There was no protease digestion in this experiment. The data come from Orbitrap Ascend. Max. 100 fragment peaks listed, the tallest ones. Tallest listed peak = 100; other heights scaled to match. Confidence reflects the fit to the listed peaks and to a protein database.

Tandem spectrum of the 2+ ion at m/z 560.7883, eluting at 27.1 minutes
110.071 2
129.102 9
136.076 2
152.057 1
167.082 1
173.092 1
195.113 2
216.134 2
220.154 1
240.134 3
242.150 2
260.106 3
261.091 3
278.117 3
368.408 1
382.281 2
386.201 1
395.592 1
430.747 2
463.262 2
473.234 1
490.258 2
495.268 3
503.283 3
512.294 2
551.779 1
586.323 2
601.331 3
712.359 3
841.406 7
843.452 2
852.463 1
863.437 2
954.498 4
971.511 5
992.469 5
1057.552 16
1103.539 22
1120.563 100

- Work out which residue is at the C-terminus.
  M = methionine.

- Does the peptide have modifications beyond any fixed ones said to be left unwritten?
  Modifications to report: none.

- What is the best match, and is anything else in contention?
  1. KEQSKELQM, 99%

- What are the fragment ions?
  278.117 = y2 | 863.437 = y7 | 992.469 = y8 | 386.201 = b3 | 473.234 = b4 | 601.331 = b5 | 843.452 = b7 | 971.511 = b8 | 260.106 = y2-H2O | 261.091 = y2-NH3 | 240.134 = b2-H2O | 712.359 = b6-H2O | 954.498 = b8-NH3 | 551.779 = p-H2O++ | 1120.563 = p

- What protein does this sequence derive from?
  Protein FAM50A (FAM50A, Q14320), residues 91 to 99.

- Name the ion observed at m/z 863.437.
  Peak at m/z 863.437, assigned y7: the last 7 residues (QSKELQM), charge 1+.